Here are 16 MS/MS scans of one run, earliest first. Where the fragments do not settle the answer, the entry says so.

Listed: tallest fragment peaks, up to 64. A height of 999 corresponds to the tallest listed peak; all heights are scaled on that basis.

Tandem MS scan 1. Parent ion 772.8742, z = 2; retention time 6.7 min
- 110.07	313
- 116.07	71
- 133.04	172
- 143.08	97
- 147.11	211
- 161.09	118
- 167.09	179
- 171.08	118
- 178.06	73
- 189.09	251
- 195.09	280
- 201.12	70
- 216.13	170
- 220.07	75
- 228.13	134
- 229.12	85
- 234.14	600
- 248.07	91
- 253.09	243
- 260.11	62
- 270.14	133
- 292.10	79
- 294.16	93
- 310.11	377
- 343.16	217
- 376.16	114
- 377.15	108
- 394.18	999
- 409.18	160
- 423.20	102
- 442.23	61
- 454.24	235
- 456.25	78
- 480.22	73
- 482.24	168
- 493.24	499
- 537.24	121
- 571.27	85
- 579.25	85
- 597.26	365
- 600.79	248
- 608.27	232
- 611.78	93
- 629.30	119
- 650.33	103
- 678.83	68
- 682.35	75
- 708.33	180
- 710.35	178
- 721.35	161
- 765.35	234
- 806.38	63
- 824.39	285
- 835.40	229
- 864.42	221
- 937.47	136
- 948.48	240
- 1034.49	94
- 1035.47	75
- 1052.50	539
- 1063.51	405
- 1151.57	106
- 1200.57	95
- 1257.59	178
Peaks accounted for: no ion series assigned
Call: unknown

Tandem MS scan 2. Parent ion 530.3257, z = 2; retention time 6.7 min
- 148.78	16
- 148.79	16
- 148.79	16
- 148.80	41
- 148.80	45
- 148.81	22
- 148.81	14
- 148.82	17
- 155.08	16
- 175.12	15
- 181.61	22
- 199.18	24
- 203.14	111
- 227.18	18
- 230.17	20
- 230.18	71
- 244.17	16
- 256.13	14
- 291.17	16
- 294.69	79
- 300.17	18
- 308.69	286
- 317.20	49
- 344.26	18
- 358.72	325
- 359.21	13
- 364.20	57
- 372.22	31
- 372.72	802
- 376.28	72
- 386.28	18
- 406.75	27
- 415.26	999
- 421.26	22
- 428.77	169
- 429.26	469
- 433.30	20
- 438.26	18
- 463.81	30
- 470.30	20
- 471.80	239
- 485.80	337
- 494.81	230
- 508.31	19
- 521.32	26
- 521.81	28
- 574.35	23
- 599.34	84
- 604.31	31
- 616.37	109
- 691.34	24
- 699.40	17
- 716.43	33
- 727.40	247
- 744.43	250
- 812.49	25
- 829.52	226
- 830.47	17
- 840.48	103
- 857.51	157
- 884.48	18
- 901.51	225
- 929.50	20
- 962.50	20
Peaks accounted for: no ion series assigned
Call: unknown

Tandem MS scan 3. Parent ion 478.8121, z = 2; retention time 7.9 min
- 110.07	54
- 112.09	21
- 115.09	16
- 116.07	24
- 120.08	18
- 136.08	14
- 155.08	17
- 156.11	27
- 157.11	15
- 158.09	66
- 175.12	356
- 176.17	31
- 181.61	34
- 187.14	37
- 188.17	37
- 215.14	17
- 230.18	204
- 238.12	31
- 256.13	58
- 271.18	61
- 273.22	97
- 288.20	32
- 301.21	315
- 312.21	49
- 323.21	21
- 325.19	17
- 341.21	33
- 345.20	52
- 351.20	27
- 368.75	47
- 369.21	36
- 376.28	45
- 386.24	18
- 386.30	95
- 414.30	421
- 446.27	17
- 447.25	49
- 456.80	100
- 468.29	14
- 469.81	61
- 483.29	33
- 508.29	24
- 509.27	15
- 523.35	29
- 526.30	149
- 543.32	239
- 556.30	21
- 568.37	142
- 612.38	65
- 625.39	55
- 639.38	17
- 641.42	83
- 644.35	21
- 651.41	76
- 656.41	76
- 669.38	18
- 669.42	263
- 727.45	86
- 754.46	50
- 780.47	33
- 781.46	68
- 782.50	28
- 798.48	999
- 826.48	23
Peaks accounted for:
175.12  y1
288.20  y2
446.27  y4
543.32  y5
656.41  y6
301.21  b1
414.30  b2
568.37  b4
669.42  b5
782.50  b6
157.11  y1-H2O
158.09  y1-NH3
271.18  y2-NH3
526.30  y5-NH3
639.38  y6-NH3
651.41  b5-H2O
386.30  a2
641.42  a5
469.81  precursor-H2O^2+
155.08  internal-PG
187.14  internal-TI-CO
215.14  internal-TI
238.12  internal-PGT-H2O
256.13  internal-PGT
369.21  internal-IPGT
112.09  imm(R-NH3)
Call: [+229.1629]-AIPGTIR, likely, 80%; other, long shot, 20%

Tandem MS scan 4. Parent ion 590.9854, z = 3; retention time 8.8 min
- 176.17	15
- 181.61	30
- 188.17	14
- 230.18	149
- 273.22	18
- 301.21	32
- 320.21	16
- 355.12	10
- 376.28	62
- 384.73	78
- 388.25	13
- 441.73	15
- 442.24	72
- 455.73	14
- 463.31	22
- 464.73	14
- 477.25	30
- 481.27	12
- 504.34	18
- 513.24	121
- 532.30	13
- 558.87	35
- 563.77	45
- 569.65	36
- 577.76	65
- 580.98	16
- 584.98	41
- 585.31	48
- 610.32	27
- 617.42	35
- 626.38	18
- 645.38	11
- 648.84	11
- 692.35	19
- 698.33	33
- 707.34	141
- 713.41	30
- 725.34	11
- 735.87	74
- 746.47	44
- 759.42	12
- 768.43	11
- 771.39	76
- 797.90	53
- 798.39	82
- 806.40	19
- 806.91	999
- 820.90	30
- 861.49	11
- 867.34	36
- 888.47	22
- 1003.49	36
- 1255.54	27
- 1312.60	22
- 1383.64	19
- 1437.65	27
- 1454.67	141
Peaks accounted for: no ion series assigned
Call: none found

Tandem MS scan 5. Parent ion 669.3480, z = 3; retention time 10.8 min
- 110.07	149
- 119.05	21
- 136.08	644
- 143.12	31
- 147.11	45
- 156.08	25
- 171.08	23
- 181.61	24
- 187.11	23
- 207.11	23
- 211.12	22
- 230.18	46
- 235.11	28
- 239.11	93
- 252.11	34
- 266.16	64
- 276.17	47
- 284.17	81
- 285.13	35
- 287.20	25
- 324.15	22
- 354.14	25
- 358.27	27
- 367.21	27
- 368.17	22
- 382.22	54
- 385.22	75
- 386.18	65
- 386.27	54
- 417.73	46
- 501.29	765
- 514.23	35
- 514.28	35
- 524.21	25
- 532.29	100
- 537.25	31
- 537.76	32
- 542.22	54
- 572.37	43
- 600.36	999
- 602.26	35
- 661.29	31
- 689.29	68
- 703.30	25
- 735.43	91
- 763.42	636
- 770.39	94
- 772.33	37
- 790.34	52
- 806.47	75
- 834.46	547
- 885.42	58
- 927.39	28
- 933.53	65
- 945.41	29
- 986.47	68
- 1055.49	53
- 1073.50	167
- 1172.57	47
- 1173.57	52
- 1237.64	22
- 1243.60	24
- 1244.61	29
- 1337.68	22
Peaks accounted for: no ion series assigned
Call: unassigned

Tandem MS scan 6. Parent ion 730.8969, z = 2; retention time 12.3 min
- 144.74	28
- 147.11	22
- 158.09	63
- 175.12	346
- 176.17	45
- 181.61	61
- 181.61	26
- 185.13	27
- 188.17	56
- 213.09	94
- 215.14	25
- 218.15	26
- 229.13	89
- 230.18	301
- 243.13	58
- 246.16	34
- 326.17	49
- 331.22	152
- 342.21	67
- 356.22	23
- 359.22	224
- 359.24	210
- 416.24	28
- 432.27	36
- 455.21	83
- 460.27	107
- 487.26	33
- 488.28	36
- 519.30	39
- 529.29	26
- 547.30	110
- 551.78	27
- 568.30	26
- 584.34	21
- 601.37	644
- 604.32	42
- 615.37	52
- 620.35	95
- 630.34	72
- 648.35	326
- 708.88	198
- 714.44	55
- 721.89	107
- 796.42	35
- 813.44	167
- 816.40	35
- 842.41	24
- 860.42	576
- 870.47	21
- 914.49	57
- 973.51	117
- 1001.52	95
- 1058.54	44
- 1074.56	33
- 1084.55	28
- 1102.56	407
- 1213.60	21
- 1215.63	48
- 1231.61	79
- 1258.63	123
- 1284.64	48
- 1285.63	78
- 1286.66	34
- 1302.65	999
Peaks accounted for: no ion series assigned
Call: no peptide assigned

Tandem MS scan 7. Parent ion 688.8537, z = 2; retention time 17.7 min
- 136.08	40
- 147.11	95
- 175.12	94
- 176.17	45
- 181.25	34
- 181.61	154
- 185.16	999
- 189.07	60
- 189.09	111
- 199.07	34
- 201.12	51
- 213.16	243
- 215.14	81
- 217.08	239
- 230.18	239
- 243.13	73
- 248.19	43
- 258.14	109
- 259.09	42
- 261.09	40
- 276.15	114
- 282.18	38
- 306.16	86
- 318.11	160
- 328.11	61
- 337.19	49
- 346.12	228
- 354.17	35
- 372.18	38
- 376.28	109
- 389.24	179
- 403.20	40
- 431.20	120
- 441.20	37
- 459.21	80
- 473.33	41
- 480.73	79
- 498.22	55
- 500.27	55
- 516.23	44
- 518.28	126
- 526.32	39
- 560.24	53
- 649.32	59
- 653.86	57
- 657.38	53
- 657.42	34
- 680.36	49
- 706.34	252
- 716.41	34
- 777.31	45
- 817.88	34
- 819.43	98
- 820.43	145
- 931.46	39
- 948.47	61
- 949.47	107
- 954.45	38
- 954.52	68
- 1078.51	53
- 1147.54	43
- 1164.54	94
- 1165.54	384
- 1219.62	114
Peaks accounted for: no ion series assigned
Call: unknown

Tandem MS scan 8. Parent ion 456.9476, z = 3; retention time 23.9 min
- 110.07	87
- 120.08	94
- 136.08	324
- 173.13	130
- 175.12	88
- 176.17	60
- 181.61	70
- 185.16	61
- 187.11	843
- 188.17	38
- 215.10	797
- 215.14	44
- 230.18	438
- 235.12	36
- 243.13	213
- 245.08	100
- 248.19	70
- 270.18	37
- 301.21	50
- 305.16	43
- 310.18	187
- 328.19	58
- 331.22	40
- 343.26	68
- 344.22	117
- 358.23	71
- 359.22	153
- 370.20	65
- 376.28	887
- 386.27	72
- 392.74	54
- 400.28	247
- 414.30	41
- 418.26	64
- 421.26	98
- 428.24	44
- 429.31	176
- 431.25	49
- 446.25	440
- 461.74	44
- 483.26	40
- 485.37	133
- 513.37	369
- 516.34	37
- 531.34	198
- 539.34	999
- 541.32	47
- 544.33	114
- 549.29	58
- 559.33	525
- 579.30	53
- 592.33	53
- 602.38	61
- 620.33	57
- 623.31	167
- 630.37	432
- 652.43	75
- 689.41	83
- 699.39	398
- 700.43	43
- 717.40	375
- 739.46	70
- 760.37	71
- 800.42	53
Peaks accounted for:
376.28  y1
539.34  y2
270.18  y2^2+
652.43  y3
739.46  y4
359.22  b1
446.25  b2
559.33  b3
630.37  b4
717.40  b5
428.24  b2-H2O
541.32  b3-H2O
699.39  b5-H2O
331.22  a1
418.26  a2
531.34  a3
602.38  a4
689.41  a5
136.08  imm(Y)
Call: [+229.1629]-ESLASLYK[+229.1629], very likely, 95%
Modified residues: a TMT 6/10/11-plex tag on the N-terminus and a TMT 6/10/11-plex tag on K8 | Molecular formula: C57[13C]8H107N11[15N]2O18 | From protein: Xaa-Pro dipeptidase (pepQ, Q8X8I1) | Order not fixed by the main ion series: none

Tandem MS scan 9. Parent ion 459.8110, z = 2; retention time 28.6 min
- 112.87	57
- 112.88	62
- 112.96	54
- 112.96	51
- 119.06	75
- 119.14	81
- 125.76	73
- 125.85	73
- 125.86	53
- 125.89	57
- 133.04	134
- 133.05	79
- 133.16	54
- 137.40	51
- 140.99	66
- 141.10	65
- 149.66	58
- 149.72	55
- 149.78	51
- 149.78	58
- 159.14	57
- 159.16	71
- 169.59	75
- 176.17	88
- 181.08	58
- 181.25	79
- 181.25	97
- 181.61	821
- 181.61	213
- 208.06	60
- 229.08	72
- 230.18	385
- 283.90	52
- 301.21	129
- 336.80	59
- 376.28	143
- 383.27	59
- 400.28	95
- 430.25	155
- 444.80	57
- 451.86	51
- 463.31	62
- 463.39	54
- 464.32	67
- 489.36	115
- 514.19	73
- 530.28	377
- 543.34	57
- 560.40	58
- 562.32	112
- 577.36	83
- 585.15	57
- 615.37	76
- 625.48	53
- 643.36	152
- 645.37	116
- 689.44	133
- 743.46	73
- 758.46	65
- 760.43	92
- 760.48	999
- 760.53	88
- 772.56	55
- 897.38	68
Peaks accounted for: no ion series assigned
Call: not identified

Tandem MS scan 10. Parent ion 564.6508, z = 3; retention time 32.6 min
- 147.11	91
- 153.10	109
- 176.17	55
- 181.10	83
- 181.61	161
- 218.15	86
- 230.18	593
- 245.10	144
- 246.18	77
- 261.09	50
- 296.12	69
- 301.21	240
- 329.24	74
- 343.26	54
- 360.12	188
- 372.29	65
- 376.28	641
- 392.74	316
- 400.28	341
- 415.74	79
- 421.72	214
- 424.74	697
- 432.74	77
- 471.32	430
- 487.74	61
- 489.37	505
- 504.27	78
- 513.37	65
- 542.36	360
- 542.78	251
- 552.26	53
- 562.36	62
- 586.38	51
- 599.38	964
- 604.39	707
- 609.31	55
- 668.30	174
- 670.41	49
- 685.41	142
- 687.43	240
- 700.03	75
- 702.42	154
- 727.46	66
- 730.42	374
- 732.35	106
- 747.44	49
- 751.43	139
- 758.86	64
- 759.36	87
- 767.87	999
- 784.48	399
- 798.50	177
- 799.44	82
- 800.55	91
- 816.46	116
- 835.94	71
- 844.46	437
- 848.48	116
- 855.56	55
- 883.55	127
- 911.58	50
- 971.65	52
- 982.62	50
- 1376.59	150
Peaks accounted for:
376.28  y1
489.37  y2
604.39  y3
751.43  y4
848.48  y5
424.74  y5^2+
301.21  b1
400.28  b2
471.32  b3
542.36  b4
599.38  b5
730.42  b6
844.46  b7
586.38  y3-H2O
687.43  y4-CH4SO
784.48  y5-CH4SO
392.74  y5-CH4SO^2+
415.74  y5-H2O^2+
372.29  a2
702.42  a6
816.46  a7
Call: [+229.1629]-AVAAGMNPM[+15.9949]DLK[+229.1629], near certain, 99%
Modified residues: a TMT 6/10/11-plex tag on the N-terminus, oxidation on M9 and a TMT 6/10/11-plex tag on K12 | Molecular formula: C67[13C]8H128N16[15N]2O21S2 | From protein: Chaperonin GroEL (groEL, P0A6F7) | Order not fixed by the main ion series: none

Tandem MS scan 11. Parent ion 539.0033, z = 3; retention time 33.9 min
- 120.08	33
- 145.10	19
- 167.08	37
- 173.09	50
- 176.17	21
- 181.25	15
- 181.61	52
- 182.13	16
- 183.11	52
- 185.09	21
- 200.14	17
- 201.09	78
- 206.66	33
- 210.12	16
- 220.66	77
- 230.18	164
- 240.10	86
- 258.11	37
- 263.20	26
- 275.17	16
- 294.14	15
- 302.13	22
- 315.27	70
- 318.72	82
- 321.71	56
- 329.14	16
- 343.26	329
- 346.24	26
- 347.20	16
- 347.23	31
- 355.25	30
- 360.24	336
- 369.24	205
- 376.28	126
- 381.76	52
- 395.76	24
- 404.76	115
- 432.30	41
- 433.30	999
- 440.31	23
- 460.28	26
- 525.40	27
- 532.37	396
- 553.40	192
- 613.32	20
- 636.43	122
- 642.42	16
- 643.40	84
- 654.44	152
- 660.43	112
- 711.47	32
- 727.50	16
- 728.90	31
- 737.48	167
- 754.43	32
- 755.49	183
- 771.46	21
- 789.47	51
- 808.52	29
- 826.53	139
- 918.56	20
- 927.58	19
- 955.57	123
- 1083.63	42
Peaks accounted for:
376.28  y1
789.47  y5
343.26  b1
642.42  b3
755.49  b4
826.53  b5
771.46  y5-H2O
955.57  y7-H2O
737.48  b4-H2O
808.52  b5-H2O
315.27  a1
Call: [+229.1629]-LIWLAAQDVK[+229.1629], long shot, 30%; other, likely, 70%

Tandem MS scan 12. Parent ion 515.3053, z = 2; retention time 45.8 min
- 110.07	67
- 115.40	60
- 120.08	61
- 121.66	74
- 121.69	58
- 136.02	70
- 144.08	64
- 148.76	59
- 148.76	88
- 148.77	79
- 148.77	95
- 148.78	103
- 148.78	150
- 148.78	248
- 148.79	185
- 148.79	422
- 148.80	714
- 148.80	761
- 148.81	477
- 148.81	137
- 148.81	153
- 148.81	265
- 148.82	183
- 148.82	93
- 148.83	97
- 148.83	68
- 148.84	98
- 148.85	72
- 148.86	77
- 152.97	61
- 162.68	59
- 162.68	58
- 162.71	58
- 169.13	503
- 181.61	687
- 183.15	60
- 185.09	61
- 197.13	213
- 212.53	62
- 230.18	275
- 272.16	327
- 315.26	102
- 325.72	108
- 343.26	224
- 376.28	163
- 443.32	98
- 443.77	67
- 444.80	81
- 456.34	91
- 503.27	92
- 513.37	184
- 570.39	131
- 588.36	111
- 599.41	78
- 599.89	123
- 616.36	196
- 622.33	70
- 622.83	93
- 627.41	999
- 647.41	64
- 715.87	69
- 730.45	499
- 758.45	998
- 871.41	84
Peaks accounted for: no ion series assigned
Call: no peptide assigned

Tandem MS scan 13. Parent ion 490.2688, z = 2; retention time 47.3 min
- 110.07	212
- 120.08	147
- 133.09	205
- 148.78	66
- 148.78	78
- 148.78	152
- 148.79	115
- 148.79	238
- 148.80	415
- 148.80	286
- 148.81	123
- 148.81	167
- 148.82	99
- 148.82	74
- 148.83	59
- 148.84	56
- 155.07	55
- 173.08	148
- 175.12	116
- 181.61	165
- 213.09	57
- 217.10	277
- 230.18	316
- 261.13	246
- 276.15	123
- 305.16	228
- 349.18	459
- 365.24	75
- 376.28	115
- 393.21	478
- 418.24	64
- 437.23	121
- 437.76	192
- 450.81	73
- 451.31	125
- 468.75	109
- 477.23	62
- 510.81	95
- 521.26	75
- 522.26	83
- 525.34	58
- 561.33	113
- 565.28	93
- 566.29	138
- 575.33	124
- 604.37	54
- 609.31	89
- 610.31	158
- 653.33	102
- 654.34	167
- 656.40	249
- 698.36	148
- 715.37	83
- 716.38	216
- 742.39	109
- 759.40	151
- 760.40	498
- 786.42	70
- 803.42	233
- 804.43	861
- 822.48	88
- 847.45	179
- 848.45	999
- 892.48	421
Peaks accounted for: no ion series assigned
Call: unknown

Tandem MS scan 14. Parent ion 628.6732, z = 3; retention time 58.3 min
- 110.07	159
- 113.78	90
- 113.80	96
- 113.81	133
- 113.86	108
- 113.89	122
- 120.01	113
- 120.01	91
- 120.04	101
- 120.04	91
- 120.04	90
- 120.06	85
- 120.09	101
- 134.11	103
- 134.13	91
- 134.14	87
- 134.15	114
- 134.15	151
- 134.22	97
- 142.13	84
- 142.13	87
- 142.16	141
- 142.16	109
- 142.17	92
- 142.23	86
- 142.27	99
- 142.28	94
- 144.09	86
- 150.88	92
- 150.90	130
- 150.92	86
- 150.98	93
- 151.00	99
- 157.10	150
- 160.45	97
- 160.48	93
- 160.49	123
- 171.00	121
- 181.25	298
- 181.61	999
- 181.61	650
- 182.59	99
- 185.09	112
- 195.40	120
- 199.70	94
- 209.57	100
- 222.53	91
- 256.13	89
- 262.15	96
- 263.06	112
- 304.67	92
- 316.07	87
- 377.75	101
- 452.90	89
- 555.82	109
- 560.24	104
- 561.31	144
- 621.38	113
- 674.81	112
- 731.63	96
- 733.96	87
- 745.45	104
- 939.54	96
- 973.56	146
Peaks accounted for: no ion series assigned
Call: not identified

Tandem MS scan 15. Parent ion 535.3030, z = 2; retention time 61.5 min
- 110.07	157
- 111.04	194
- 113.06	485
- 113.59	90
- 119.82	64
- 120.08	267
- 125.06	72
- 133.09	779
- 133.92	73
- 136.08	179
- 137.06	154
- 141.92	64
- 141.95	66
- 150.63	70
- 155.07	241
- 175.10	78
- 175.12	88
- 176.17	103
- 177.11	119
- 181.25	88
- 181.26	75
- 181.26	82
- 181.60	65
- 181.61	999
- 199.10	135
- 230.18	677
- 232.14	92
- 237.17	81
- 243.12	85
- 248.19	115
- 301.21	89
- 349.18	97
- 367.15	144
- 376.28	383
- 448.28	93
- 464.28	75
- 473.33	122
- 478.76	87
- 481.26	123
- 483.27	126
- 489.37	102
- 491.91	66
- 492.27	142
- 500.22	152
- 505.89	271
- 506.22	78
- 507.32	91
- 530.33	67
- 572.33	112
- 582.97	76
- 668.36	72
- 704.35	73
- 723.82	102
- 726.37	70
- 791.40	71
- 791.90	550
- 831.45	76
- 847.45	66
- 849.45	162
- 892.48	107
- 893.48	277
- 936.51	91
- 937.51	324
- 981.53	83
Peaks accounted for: no ion series assigned
Call: no peptide assigned

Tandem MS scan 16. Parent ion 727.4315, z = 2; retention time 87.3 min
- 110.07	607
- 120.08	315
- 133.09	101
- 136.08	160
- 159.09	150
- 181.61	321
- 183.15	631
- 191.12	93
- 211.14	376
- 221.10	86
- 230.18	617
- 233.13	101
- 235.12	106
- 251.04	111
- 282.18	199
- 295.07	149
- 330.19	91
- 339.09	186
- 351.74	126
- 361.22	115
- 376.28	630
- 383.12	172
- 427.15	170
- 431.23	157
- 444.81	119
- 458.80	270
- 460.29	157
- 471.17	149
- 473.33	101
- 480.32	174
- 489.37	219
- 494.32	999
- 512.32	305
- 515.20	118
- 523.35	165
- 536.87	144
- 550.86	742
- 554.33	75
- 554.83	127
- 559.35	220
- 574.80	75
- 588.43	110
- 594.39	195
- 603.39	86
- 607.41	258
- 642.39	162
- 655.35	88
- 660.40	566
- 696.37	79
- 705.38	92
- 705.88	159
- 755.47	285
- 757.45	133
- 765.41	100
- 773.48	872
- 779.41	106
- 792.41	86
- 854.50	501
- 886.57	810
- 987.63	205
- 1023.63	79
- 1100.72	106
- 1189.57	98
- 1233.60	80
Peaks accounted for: no ion series assigned
Call: no reliable match

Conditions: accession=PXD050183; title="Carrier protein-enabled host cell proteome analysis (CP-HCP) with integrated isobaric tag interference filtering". The analysed material came from Escherichia coli. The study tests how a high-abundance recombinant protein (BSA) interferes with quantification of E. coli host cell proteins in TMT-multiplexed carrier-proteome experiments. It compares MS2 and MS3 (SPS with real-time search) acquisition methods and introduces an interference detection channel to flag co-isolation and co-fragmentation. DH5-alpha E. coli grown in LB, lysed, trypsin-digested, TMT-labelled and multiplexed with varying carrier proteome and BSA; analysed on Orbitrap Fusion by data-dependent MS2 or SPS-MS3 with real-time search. Experimental condition: strain: DH5-alpha; material: cell lysate digest; medium: LB broth. The protease used was trypsin. The spectra come from Orbitrap Fusion, and fragmentation was by HCD.